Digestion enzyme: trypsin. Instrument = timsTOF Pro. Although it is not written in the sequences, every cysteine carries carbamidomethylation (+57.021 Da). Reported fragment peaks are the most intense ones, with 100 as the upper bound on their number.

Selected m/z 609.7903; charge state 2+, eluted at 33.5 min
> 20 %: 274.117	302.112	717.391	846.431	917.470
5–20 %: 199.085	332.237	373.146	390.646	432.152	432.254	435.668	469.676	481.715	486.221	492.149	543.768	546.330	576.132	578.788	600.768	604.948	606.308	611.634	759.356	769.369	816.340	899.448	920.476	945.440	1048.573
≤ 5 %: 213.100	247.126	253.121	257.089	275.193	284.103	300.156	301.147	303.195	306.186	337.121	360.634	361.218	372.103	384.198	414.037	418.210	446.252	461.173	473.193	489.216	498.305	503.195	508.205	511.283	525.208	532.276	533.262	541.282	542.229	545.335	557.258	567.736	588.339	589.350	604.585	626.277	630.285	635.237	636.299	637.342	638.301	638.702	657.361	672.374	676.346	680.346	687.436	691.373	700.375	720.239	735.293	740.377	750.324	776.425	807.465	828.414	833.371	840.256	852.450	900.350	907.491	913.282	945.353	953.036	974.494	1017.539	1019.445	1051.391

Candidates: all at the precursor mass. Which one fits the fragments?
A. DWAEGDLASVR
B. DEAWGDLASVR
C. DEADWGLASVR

Option A. Matched b and y ions stand at 8 for A, 5 for B and 4 for C.

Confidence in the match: confident, 99%
Marked peaks: {"a2": 274.117, "b2-H2O": 284.103, "int(DLA)": 300.156, "b2": 302.112, "y3": 361.218, "b3": 373.146, "y4": 432.254, "y10-NH3²⁺": 543.768, "y5": 545.335, "y7-NH3": 700.375, "y7": 717.391, "y8-H2O": 828.414, "y8": 846.431, "y9-H2O": 899.448, "y9": 917.470}